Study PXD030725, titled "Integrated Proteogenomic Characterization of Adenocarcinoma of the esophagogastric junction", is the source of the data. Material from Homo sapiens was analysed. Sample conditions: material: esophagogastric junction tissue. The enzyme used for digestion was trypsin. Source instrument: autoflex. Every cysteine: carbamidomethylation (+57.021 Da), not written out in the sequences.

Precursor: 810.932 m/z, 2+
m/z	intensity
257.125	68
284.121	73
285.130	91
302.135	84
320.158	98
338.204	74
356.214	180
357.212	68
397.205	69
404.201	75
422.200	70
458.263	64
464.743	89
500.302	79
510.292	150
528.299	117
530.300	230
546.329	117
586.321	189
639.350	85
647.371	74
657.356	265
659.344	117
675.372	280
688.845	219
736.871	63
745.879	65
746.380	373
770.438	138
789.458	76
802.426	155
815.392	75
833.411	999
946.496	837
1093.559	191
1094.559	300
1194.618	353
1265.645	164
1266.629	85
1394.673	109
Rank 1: LLEATFLSSEAANVR
Reliability: 0.99
Lower-ranked matches: none found
Theoretical neutral mass: 1619.8519 Da
Share of listed intensity explained: 80%
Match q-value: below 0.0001
Observed mass: 1619.849 Da
Order not shown by the fragments: A11-R15
Peaks accounted for: 257.13 is internal AAN, 284.12 is internal EAT-H2O, 302.14 is internal EAT, 320.16 is internal ATF, 338.20 is b3-H2O+, 356.21 is b3+, 464.74 is y9-H2O++, 510.29 is b5-H2O+, 528.30 is b5+, 530.30 is y5+, 647.37 is a6+, 657.36 is b6-H2O+, 659.34 is y6+, 675.37 is b6+, 688.85 is y13-H2O++, 745.88 is y14-NH3++, 746.38 is y7+, 770.44 is b7-H2O+, 802.43 is p-NH3++, 815.39 is y8-H2O+, 833.41 is y8+, 946.50 is y9+, 1093.56 is y10+, 1194.62 is y11+, 1265.65 is y12+, 1394.67 is y13+